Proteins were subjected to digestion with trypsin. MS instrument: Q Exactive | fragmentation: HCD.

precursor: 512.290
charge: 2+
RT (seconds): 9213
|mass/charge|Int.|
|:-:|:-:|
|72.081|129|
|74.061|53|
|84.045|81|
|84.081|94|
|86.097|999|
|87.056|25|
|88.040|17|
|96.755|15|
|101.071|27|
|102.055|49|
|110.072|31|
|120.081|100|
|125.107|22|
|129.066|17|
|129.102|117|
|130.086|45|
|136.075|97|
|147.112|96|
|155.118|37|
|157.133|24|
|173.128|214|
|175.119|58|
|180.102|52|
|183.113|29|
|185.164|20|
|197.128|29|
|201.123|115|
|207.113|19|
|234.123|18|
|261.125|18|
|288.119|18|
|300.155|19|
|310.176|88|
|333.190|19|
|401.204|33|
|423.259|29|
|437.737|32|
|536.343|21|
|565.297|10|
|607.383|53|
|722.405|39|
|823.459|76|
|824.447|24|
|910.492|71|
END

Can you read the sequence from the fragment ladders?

In neutral form, the 2+ precursor at m/z 512.290 has a mass of 1022.565 Da.

The y series is read from the C-terminus and starts from water plus a proton (19.018):
y1 147.112: +128.094 = K
y2 310.176: +163.064 = Y
y3 423.259: +113.083 = L/I
y4 536.343: +113.084 = L/I
y5 607.383: +71.040 = A
y6 722.405: +115.022 = D
y7 823.459: +101.054 = T
y8 910.492: +87.033 = S
How far from the last y ion to MH+? 113.08 = L/I

The peptide LSTDALLYK is the match, with a theoretical mass of 1022.565 Da. Telling L from I takes more than these masses.

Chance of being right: 0.99
Assignments: 147.112 [y1]; 310.176 [y2]; 423.259 [y3]; 536.343 [y4]; 607.383 [y5]; 722.405 [y6]; 823.459 [y7]; 910.492 [y8]; 201.123 [b2]; 129.102 [y1-H2O]; 130.086 [y1-NH3]; 183.113 [b2-H2O]; 173.128 [a2]; 288.119 [TDA internal]; 300.155 [DAL internal]; 401.204 [TDAL internal]; 74.061 [imm T]; 84.081 [imm K-NH3]; 86.097 [imm L/I]; 88.040 [imm D]; 136.075 [imm Y]